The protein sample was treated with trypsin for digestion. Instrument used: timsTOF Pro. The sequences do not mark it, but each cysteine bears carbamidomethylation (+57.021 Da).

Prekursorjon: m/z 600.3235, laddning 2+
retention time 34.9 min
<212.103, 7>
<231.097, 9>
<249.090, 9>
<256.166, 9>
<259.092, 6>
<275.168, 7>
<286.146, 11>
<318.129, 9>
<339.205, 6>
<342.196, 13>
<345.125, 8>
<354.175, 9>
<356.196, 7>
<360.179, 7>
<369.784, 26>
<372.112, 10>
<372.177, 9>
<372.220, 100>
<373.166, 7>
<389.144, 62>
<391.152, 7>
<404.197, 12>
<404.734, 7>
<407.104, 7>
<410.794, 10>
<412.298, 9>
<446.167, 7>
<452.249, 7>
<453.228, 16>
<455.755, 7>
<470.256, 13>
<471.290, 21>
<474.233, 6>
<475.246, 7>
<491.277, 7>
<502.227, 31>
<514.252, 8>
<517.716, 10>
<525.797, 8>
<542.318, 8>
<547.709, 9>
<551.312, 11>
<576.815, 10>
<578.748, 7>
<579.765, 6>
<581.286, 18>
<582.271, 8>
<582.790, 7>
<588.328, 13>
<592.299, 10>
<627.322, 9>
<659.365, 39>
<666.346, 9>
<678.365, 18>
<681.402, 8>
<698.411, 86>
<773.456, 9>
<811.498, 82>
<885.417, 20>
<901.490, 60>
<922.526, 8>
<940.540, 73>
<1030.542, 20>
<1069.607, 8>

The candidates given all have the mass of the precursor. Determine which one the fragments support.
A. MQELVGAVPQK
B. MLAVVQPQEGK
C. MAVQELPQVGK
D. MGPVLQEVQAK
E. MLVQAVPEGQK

It's A: MQELVGAVPQK. b and y ions matched: 8 for A, 0 for B, 0 for C, 0 for D and 1 for E.

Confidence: almost certain, 99%
Peak annotations:
* 372.220 = y3
* 698.411 = y7
* 811.498 = y8
* 940.540 = y9
* 389.144 = b3
* 502.227 = b4
* 471.290 = y4
* 342.196 = internal ELV
* 470.256 = internal QELV
* 542.318 = y5
* 922.526 = y9-H2O
* 525.797 = y10-H2O++
* 275.168 = y2
* 474.233 = a4